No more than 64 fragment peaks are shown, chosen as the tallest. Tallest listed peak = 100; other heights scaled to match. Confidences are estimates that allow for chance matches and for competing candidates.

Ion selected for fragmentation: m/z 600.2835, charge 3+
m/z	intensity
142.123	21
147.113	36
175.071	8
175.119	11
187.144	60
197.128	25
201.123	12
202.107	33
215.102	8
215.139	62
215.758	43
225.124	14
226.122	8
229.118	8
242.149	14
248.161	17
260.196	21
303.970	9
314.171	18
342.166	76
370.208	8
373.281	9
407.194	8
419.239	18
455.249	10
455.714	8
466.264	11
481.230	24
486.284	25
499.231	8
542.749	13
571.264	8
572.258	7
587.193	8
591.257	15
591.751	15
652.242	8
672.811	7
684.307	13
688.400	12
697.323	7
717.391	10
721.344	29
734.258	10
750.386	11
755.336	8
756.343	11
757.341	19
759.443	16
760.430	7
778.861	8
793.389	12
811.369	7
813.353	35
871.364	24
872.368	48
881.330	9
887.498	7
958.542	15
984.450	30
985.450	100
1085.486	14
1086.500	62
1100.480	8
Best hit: ELDPEDGHLSLDETTK
Certainty: 90%
Formula: C75H119N19O32 | Share of listed intensity explained: 17% | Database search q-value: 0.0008 | Protein: Bromodomain-containing protein 9 (BRD9, A0AAA9T8L9) | Residues: 585-600 | Measured neutral mass: 1797.829 Da | Stretches of unproven order: E1-L2, E5-L9, S10-T14
Fragment matches:
147.113 → y_1+
215.139 → a_2+
225.124 → b_2-H2O+
248.161 → y_2+
481.230 → y_13+++
672.811 → y_12++
721.344 → y_13++
778.861 → y_14++
793.389 → y_7+

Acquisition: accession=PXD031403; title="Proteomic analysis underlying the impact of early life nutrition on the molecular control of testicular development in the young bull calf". The biological material was derived from Bos taurus. Experimental condition: material: testes parenchyma. Protease used: trypsin. Mass spectrometer: Q Exactive. Fragmentation method: HCD.